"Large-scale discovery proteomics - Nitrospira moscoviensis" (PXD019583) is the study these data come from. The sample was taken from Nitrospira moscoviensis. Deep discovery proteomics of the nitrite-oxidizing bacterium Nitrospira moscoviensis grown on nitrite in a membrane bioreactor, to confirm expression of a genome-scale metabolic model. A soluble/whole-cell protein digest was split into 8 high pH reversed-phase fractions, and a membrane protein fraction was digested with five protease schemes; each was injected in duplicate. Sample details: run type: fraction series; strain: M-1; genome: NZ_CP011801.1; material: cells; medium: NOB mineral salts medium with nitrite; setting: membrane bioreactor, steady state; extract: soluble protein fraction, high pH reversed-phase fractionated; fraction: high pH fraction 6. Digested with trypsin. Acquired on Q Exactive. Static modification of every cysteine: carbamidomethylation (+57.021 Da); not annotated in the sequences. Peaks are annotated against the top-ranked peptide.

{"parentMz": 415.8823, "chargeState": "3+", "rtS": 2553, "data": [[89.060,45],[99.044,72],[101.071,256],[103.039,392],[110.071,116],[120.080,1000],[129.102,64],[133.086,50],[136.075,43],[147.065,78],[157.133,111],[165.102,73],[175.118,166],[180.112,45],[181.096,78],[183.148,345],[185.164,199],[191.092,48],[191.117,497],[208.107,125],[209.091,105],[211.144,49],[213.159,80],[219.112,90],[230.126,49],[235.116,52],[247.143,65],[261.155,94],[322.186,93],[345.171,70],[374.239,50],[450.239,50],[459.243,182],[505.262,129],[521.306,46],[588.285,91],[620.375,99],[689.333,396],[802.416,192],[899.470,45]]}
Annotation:
175.118 → y(1)
322.186 → y(2)
459.243 → y(3)
230.126 → y(3)++
588.285 → y(4)
689.333 → y(5)
345.171 → y(5)++
802.416 → y(6)
899.470 → y(7)
450.239 → y(7)++
219.112 → b(2)
505.262 → y(8)-H2O++
191.117 → a(2)
183.148 → PI-CO internal
211.144 → PI internal
101.071 → Q immonium
110.071 → H immonium
120.080 → F immonium
Top hit: AFQPITEHFR, 99%
Matched intensity: 65%; Cleavages seen: 8 of 9; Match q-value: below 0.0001; From protein: Pyruvate carboxylase subunit B (pycB, A0A0K2G978); Location: 303-312; Species: Nitrospira moscoviensis; Order not shown by the fragments: A1-F2